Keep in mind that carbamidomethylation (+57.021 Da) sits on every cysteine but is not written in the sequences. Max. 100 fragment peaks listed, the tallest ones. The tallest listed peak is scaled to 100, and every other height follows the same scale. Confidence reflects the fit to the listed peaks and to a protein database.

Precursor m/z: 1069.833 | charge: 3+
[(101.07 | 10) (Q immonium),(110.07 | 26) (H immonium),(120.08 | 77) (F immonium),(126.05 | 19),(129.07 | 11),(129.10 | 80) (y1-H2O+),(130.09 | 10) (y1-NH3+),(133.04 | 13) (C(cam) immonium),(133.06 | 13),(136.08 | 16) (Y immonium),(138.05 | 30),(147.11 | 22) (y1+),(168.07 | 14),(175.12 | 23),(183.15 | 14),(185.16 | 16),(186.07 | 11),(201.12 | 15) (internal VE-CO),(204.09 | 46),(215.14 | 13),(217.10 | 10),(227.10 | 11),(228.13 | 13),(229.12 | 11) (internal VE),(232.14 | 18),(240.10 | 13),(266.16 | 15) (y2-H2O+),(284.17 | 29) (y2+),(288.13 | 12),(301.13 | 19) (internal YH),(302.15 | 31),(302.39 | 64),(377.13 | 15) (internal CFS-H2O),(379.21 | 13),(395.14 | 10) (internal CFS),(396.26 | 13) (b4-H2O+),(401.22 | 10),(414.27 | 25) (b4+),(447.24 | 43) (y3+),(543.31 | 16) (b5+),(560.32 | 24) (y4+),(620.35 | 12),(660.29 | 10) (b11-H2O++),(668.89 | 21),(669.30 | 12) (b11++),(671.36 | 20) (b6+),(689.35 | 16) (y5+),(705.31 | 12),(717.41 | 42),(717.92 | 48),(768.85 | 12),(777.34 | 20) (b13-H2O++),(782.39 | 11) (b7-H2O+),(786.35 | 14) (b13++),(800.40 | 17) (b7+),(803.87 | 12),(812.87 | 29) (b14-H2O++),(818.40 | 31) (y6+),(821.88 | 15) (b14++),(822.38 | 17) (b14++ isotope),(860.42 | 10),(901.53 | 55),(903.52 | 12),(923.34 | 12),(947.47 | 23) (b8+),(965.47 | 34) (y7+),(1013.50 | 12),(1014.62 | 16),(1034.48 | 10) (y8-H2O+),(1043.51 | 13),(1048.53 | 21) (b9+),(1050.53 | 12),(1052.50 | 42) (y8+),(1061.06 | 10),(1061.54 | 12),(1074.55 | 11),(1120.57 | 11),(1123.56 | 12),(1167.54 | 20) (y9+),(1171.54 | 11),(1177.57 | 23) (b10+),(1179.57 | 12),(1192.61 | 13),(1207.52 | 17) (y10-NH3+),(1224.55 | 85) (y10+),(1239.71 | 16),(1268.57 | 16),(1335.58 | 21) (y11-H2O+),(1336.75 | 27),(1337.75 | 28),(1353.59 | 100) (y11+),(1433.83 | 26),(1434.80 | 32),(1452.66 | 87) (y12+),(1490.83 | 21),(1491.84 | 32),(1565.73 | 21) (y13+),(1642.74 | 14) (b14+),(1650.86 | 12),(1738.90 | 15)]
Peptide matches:
* ATKLEQEFTECFSAIVEGDSFEEIYHK, 99%
Mods: only the fixed ones; Elemental formula: C143H211N33O49S; Theoretical neutral mass: 3206.4754 Da; Intensity explained: 54%; Cleavages seen: 22 of 26; Order not fixed by the main ion series: A1-L4, F12-S13

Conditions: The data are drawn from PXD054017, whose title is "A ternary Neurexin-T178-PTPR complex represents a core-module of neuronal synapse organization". The study covers Mus musculus and Rattus norvegicus. Proteolysis: trypsin. Precursor fragmentation: HCD.